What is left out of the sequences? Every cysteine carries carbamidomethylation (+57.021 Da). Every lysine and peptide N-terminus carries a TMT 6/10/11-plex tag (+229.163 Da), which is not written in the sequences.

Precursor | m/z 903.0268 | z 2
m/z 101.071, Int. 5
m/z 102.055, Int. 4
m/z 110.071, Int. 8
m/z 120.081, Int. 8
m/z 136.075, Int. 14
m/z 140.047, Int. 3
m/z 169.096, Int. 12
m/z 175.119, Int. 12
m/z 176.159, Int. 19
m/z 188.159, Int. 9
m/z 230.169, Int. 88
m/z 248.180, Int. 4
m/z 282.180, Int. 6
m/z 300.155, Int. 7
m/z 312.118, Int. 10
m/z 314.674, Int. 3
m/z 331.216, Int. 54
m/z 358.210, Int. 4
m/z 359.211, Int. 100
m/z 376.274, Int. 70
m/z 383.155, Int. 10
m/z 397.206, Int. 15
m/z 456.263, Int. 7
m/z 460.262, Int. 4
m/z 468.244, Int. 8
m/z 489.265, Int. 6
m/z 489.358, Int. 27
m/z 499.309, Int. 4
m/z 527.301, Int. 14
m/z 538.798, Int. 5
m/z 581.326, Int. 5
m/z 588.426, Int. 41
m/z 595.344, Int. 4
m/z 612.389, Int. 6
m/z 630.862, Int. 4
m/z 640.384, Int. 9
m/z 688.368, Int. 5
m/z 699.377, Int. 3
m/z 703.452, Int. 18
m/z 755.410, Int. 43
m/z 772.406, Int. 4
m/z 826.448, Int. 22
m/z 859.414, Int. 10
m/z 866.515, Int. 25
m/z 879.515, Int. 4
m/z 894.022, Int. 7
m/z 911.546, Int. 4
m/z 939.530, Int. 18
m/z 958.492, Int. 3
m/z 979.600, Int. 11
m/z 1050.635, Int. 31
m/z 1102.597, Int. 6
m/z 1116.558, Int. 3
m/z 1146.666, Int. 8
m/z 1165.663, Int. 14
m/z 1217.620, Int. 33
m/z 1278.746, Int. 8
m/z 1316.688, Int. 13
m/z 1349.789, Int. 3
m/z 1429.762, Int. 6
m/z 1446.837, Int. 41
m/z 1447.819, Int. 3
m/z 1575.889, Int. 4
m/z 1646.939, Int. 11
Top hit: EPALDALYDVIK [99%]
Elemental formula: C78[13C]8H139N15[15N]2O24
Precursor error: +0.1 ppm
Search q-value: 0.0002
Protein's organism: Nematostella vectensis
Precursor neutral mass: 1804.039 Da
Annotated peaks:
m/z 101.071, Int. 5 ?
m/z 102.055, Int. 4 immonium E
m/z 110.071, Int. 8 ?
m/z 120.081, Int. 8 ?
m/z 136.075, Int. 14 immonium Y
m/z 140.047, Int. 3 ?
m/z 169.096, Int. 12 internal-PA
m/z 175.119, Int. 12 ?
m/z 176.159, Int. 19 ?
m/z 188.159, Int. 9 ?
m/z 230.169, Int. 88 cleaved tag
m/z 248.180, Int. 4 ?
m/z 282.180, Int. 6 internal-PAL
m/z 300.155, Int. 7 internal-ALD
m/z 312.118, Int. 10 ?
m/z 314.674, Int. 3 ?
m/z 331.216, Int. 54 a1
m/z 358.210, Int. 4 ?
m/z 359.211, Int. 100 b1
m/z 376.274, Int. 70 y1
m/z 383.155, Int. 10 ?
m/z 397.206, Int. 15 internal-PALD
m/z 456.263, Int. 7 b2
m/z 460.262, Int. 4 ?
m/z 468.244, Int. 8 internal-PALDA
m/z 489.265, Int. 6 ?
m/z 489.358, Int. 27 y2
m/z 499.309, Int. 4 a3
m/z 527.301, Int. 14 b3
m/z 538.798, Int. 5 ?
m/z 581.326, Int. 5 internal-PALDAL
m/z 588.426, Int. 41 y3
m/z 595.344, Int. 4 ?
m/z 612.389, Int. 6 a4
m/z 630.862, Int. 4 ?
m/z 640.384, Int. 9 b4
m/z 688.368, Int. 5 ?
m/z 699.377, Int. 3 ?
m/z 703.452, Int. 18 y4
m/z 755.410, Int. 43 b5
m/z 772.406, Int. 4 ?
m/z 826.448, Int. 22 b6
m/z 859.414, Int. 10 ?
m/z 866.515, Int. 25 y5
m/z 879.515, Int. 4 ?
m/z 894.022, Int. 7 p-H2O^2
m/z 911.546, Int. 4 ?
m/z 939.530, Int. 18 b7
m/z 958.492, Int. 3 ?
m/z 979.600, Int. 11 y6
m/z 1050.635, Int. 31 y7
m/z 1102.597, Int. 6 b8
m/z 1116.558, Int. 3 ?
m/z 1146.666, Int. 8 ?
m/z 1165.663, Int. 14 y8
m/z 1217.620, Int. 33 b9
m/z 1278.746, Int. 8 y9
m/z 1316.688, Int. 13 b10
m/z 1349.789, Int. 3 y10
m/z 1429.762, Int. 6 b11
m/z 1446.837, Int. 41 y11
m/z 1447.819, Int. 3 ?
m/z 1575.889, Int. 4 ?
m/z 1646.939, Int. 11 ?

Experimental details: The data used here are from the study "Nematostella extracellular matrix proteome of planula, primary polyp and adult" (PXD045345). Sampled organism(s): Nematostella vectensis. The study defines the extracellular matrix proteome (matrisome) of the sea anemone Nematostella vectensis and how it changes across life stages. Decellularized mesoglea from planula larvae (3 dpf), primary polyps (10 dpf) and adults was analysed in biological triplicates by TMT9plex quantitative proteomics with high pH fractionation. Experimental condition: material: decellularized mesoglea (extracellular matrix). Protein cleavage by trypsin. The experiment used Q Exactive as its mass spectrometer.